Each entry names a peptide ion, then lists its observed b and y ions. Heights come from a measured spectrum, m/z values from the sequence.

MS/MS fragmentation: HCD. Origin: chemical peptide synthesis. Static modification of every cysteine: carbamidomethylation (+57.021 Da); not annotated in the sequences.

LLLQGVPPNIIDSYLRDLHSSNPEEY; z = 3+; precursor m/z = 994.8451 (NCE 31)
mz[1378.680]=2[y24(2+)] mz[1322.138]=2[y23(2+)] mz[1258.109]=7[y22(2+)] mz[1229.598]=3[y21(2+)]
mz[1180.064]=100[y20(2+)] mz[1131.537]=5[y19(2+)] mz[1083.011]=1[y18(2+)] mz[962.385]=3[y8]
mz[825.326]=1[y7] mz[651.262]=2[y5] mz[624.408]=6[b6] mz[537.219]=12[y4]
mz[525.340]=6[b5] mz[468.318]=2[b4] mz[340.259]=5[b3] mz[311.124]=1[y2]
mz[227.175]=29[b2]

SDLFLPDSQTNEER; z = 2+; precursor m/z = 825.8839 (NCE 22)
mz[1335.618]=2[y11] mz[1188.549]=11[y10] mz[1075.465]=100[y9] mz[1003.473]=1[b9]
mz[978.412]=2[y8] mz[875.415]=1[b8] mz[863.385]=3[y7] mz[788.383]=1[b7]
mz[776.353]=1[y6] mz[724.854]=3[y12(2+)] mz[673.356]=1[b6] mz[668.312]=4[y11(2+)]
mz[648.295]=1[y5] mz[594.778]=9[y10(2+)] mz[576.303]=38[b5] mz[547.247]=1[y4]
mz[538.236]=8[y9(2+)] mz[463.219]=26[b4] mz[433.204]=1[y3] mz[316.150]=11[b3]
mz[304.162]=1[y2] mz[175.119]=1[y1]

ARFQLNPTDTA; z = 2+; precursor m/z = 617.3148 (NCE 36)
mz[1043.527]=24[b9] mz[928.500]=6[b8] mz[827.452]=1[b7] mz[730.399]=100[b6]
mz[618.273]=1[y6] mz[616.357]=22[b5] mz[504.230]=9[y5] mz[503.272]=20[b4]
mz[414.230]=1[b7(2+)] mz[407.177]=1[y4] mz[375.214]=4[b3] mz[365.703]=3[b6(2+)]
mz[308.682]=1[b5(2+)] mz[306.130]=1[y3] mz[228.146]=4[b2] mz[191.103]=17[y2]

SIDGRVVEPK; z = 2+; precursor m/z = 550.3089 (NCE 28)
mz[953.505]=4[b9] mz[899.495]=17[y8] mz[856.452]=100[b8] mz[784.468]=3[y7]
mz[727.410]=12[b7] mz[628.341]=3[b6] mz[571.345]=1[y5] mz[529.273]=2[b5]
mz[506.793]=1[y9(2+)] mz[477.256]=2[b9(2+)] mz[472.277]=1[y4] mz[450.251]=3[y8(2+)]
mz[428.730]=1[b8(2+)] mz[392.737]=17[y7(2+)] mz[373.208]=2[y3] mz[364.208]=1[b7(2+)]
mz[316.150]=2[b3] mz[244.166]=77[y2] mz[201.123]=6[b2] mz[147.113]=8[y1]

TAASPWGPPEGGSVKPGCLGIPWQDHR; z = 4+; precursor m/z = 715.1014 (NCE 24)
mz[932.468]=10[y17(2+)] mz[872.092]=16[y24(3+)] mz[865.420]=10[b9] mz[843.081]=100[y23(3+)]
mz[838.395]=41[y6] mz[810.731]=11[y22(3+)] mz[748.704]=17[y21(3+)] mz[729.697]=40[y20(3+)]
mz[718.349]=7[y12(2+)] mz[711.854]=13[b15(2+)] mz[697.346]=27[y19(3+)] mz[671.315]=13[b7]
mz[664.995]=11[y18(3+)] mz[641.311]=19[y10(2+)] mz[621.981]=5[y17(3+)] mz[614.293]=7[b6]
mz[419.701]=48[y6(2+)] mz[331.161]=28[b4] mz[312.178]=10[y2] mz[244.129]=21[b3]
mz[175.119]=8[y1] mz[173.092]=21[b2]

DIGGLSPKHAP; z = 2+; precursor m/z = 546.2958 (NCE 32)
mz[976.521]=24[b10] mz[905.484]=6[b9] mz[863.473]=55[y9] mz[806.452]=8[y8]
mz[749.430]=20[y7] mz[636.346]=27[y6] mz[549.314]=27[y5] mz[543.277]=5[b6]
mz[488.764]=46[b10(2+)] mz[456.245]=10[b5] mz[453.246]=25[b9(2+)] mz[452.262]=5[y4]
mz[432.240]=62[y9(2+)] mz[403.730]=8[y8(2+)] mz[375.219]=5[y7(2+)] mz[343.161]=36[b4]
mz[324.167]=17[y3] mz[318.677]=5[y6(2+)] mz[286.140]=14[b3] mz[229.118]=50[b2]
mz[187.108]=35[y2] mz[116.071]=100[y1]